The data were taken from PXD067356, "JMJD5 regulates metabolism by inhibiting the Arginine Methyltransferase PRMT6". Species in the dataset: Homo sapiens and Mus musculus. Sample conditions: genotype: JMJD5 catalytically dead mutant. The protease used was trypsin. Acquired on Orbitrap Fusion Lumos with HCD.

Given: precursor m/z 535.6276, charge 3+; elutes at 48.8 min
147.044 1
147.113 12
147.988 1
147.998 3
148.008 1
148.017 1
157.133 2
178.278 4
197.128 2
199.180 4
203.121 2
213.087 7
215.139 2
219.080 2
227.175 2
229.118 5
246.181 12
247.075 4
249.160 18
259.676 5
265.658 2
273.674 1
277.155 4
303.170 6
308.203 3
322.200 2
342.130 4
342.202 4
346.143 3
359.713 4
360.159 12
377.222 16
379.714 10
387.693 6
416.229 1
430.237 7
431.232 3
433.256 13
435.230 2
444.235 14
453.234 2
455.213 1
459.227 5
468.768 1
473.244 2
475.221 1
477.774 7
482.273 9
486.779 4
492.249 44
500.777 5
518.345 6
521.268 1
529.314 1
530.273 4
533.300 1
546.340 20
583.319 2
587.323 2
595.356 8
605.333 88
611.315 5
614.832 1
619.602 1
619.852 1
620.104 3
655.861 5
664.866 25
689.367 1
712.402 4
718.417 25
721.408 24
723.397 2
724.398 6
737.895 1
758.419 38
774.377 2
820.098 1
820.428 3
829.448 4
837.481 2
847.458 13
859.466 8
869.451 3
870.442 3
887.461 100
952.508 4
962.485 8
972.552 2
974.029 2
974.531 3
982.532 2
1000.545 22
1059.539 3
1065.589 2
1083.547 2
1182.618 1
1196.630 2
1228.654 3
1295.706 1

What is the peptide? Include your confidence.
YLRIPDEIIDMVK
Assignment confidence: almost certain, 99%

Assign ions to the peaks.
{"b7": 887.461, "y5": 605.333, "y4": 492.249, "b6": 758.419, "y11(2+)": 664.866, "y6": 718.417, "y12(2+)": 721.408, "b8": 1000.545, "b4": 546.340, "a2": 249.160, "y3": 377.222, "b7(2+)": 444.235, "b3": 433.256, "y7": 847.458, "int IDM": 360.159, "y1": 147.113, "y2": 246.181, "b6(2+)": 379.714, "int RIPD": 482.273, "y8": 962.485, "a7": 859.466, "int PD": 213.087, "y5(2+)": 303.170, "a4": 518.345, "y11-H2O(2+)": 655.861, "int IDMV": 459.227, "int ID": 229.118, "b8(2+)": 500.777, "y9(2+)": 530.273, "y7-H2O": 829.448, "b2": 277.155, "int DM": 247.075, "y12-H2O(2+)": 712.402, "int PDE": 342.130, "int II-CO": 199.180, "int IID": 342.202, "y6(2+)": 359.713, "b7-NH3": 870.442, "y9": 1059.539, "b7-H2O": 869.451, "b10": 1228.654, "int DMV": 346.143, "int DM-CO": 219.080, "a8": 972.552, "int IIDM": 473.244, "b5(2+)": 322.200, "int II": 227.175, "b7-H2O(2+)": 435.230, "b8-H2O": 982.532, "y5-H2O": 587.323, "int IPDE": 455.213, "b10(2+)": 614.832, "b4(2+)": 273.674, "y9-H2O(2+)": 521.268, "b4-NH3": 529.314, "y4-NH3": 475.221, "b3-NH3": 416.229}

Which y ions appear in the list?
y1, y2, y3, y4, y5, y6, y7, y8, y9, y11 and y12.

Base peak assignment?
The ion at m/z 887.461 is b7, corresponding to the first 7 residues (YLRIPDE), charge 1+.

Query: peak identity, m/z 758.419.
m/z: 758.419 | Ion: b6 | Description: the first 6 residues (YLRIPD), charge 1+

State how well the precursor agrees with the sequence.
The calculated m/z comes out at 535.6287, for an error of -2.1 ppm.